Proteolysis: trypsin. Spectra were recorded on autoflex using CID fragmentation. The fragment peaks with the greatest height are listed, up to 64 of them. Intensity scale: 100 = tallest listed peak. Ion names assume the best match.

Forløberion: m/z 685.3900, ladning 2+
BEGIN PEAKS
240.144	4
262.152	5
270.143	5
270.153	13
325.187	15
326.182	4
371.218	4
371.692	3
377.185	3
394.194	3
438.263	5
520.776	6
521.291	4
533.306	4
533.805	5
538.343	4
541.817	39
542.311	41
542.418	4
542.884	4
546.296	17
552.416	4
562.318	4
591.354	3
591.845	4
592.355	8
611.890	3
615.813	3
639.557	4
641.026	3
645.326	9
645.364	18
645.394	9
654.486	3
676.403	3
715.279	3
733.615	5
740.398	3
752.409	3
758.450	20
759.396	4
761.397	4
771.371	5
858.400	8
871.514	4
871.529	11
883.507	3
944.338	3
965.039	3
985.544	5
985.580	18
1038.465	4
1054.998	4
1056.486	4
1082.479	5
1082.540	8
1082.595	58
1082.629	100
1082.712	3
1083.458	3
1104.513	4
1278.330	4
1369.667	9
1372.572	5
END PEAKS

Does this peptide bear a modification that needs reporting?
Negative.

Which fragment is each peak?
262.152 y2 +SR
546.296 y5 +NGI
645.364 y6 +V
758.450 y7 +L
871.529 y8 +L
985.580 y9 +N
1082.629 y10 +P
541.817 y10^2+
591.354 y11^2+ +V
371.218 y7-17^2+
533.306 y10-17^2+
270.143 b3-18
325.187 PNL internal
533.805 y10-17^2+ iso1

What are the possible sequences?
1. STVPNLLVNGISR, 99%

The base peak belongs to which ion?
The peak at m/z 1082.629 is assigned to y10, which represents the last 10 residues (PNLLVNGISR), charge 1+.